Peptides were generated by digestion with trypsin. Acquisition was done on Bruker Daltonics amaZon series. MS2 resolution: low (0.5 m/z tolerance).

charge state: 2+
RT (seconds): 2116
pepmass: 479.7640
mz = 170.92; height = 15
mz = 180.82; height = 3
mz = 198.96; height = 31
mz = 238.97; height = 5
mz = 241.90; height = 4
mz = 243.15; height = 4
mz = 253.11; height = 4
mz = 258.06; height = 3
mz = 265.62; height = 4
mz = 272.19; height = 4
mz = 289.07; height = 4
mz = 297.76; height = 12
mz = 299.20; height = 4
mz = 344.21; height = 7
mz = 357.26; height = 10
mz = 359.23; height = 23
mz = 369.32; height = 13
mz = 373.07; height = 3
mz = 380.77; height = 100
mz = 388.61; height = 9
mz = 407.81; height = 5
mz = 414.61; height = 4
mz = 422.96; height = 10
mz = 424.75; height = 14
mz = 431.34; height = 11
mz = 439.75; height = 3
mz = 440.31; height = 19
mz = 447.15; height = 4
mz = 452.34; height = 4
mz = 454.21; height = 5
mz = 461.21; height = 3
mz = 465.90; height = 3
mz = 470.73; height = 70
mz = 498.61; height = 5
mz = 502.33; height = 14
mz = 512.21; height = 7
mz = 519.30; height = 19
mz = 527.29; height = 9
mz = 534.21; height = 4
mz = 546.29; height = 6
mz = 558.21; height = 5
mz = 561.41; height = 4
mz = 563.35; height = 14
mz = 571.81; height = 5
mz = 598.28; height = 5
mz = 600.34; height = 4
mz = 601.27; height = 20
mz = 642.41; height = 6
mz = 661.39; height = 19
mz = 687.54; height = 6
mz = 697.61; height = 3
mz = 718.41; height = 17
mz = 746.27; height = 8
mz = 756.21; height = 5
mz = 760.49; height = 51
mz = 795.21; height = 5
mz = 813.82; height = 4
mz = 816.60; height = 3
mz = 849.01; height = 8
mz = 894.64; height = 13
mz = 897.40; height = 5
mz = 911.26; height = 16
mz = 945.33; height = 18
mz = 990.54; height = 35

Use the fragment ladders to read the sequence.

Neutral mass 957.513 Da (precursor m/z 479.7640, 2+).

The y series is read from the C-terminus and starts from water plus a proton (19.018):
y2 272.19: +253.17 = a gap that may be P + R (this step gives no order)
y3 359.23: +87.04 = S
y4 519.30: +160.07 = C(+57.02)
y6 661.39: +142.09 = maybe A + A
y7 760.49: +99.10 = V
How far from the last y ion to MH+? 198.03 = a gap that may be P + T, or V + V (this step gives no order)

The b-ion series, read from the N-terminus, with a start of 1.007 (one proton):
b? 369.32: +368.31 = a stretch of undetermined residues
b? 440.31: +70.99 = A
b? 600.34: +160.03 = C(+57.02)
b? 687.54: +87.20 = S
How far from the last b ion to MH+ minus water? 252.97 = a gap that may be P + R (this step gives no order)

From b 369.32, y 661.39 and the neutral mass: 71.18 = A

Combined: (198.03 Da)VAAC(+57.02)S(253.17 Da). These steps give only the mass of each gap.

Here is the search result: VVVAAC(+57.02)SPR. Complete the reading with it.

VV weighs 198.137, for the gap of 198.03.
PR weighs 253.154, for the gap of 253.17.
Calculated mass 957.507 Da; observed 957.513 Da.

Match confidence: confident, 99%
Peak annotations: 272.19 y2, 359.23 y3, 369.32 b4, 380.77 y7++, 440.31 b5, 470.73 precursor-H2O++, 502.33 y4-NH3, 519.30 y4, 600.34 b6, 661.39 y6, 687.54 b7, 760.49 y7